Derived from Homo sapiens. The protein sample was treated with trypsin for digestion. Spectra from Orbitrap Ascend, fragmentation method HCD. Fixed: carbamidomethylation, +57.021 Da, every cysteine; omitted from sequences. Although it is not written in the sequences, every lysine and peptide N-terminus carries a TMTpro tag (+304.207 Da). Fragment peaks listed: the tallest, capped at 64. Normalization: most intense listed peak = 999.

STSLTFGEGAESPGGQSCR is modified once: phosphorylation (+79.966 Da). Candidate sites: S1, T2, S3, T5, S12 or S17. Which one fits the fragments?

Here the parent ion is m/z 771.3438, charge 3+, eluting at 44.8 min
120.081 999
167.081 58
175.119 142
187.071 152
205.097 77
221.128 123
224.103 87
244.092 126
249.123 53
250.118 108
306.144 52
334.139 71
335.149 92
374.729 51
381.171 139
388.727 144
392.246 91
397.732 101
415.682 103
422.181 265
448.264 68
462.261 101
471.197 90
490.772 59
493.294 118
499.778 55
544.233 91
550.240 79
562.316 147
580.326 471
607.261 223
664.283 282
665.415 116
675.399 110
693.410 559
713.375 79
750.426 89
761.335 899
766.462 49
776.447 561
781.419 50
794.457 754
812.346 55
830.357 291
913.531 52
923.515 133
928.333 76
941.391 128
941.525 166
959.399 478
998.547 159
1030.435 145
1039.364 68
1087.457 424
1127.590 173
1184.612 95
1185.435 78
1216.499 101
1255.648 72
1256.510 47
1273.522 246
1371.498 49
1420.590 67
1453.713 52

The position is S12, as in STSLTFGEGAES(+79.97)PGGQSCR. Modification at S12 explains y3 at 422.181, y5 at 607.261 and y6 at 664.283; modification at S17 does not. The ions b5 at 794.457, b6 at 941.525 and b8 at 1127.590 fit S12 and not T5. The modification must be on S12, not on S3, to fit b3 at 580.326, b4 at 693.410 and b5 at 794.457.

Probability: 0.99
Identified fragments: immonium F (120.081) | y1 (175.119) | int(GE) (187.071) | int(FG) (205.097) | int(TF-CO) (221.128) | int(GEG) (244.092) | int(TF) (249.123) | int(TFG) (306.144) | int(FGE) (334.139) | y2 (335.149) | y7 2+ (381.171) | b1 (392.246) | y8-H3PO4 2+ (415.682) | y3 (422.181) | b2 (493.294) | y11-H3PO4 2+ (544.233) | y4 (550.240) | b3-H2O (562.316) | b3 (580.326) | y5 (607.261) | y6 (664.283) | a4 (665.415) | b4-H2O (675.399) | b4 (693.410) | y7 (761.335) | a5 (766.462) | b5-H2O (776.447) | b5 (794.457) | y8-H3PO4 (830.357) | a6 (913.531) | b6-H2O (923.515) | y8 (928.333) | b6 (941.525) | y9-H3PO4 (959.399) | b7 (998.547) | y10-H3PO4 (1030.435) | y9-H2O (1039.364) | y11-H3PO4 (1087.457) | b8 (1127.590) | b9 (1184.612) | y11 (1185.435) | y12-H3PO4 (1216.499) | b10 (1255.648) | y13-H3PO4 (1273.522) | y13 (1371.498) | y14-H3PO4 (1420.590) | b12-H3PO4 (1453.713)